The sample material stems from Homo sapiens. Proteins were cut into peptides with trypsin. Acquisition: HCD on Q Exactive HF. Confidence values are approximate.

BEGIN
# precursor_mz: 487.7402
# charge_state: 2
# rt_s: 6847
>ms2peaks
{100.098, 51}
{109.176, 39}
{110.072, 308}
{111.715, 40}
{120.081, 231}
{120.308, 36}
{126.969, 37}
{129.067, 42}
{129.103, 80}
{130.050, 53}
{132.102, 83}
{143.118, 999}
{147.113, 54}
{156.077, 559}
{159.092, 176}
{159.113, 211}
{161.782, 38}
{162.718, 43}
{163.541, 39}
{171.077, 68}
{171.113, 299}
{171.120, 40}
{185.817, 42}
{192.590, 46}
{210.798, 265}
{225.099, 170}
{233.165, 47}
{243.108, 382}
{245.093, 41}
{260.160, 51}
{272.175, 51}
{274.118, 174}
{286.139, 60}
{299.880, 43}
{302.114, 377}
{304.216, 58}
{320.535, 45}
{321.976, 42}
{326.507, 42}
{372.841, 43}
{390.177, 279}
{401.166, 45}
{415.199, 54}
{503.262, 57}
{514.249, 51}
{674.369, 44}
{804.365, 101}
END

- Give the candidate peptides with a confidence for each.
  AVDWIFSH, probability 99%

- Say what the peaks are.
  {"156.077": "y1+", "243.108": "y2+", "390.177": "y3+", "503.262": "y4+", "804.365": "y6+", "171.113": "b2+", "286.139": "b3+", "225.099": "y2-H2O+", "143.118": "a2+", "274.118": "internal DW-CO", "302.114": "internal DW", "415.199": "internal DWI", "110.072": "H immonium", "120.081": "F immonium", "159.092": "W immonium"}

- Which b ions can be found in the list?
  b2 and b3.